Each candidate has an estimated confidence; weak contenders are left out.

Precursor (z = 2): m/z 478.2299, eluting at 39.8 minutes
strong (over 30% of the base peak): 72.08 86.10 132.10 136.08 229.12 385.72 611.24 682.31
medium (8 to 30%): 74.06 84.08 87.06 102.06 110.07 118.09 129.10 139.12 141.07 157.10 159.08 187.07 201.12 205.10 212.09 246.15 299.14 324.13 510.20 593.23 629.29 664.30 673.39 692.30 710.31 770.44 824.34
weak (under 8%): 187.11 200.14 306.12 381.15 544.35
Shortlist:
1. GEHGETVNI (99%)
Modifications: none
Matched intensity: 55%
Bond coverage: 7 of 8
Protein's organism: Homo sapiens
Marked peaks:
132.10 y1
246.15 y2
187.07 b2
324.13 b3
381.15 b4
510.20 b5
611.24 b6
306.12 b6 2+
710.31 b7
229.12 y2-NH3
593.23 b6-H2O
692.30 b7-H2O
159.08 a2
201.12 internal TV
72.08 immonium V
74.06 immonium T
86.10 immonium L/I
87.06 immonium N
102.06 immonium E
110.07 immonium H

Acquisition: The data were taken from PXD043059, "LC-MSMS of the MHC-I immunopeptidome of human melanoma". Organism(s): Homo sapiens. Experimental condition: extract: MHC class I immunoprecipitated peptides. Keep in mind that nobody digested this sample with a protease before measuring it. Spectra from orbitrap.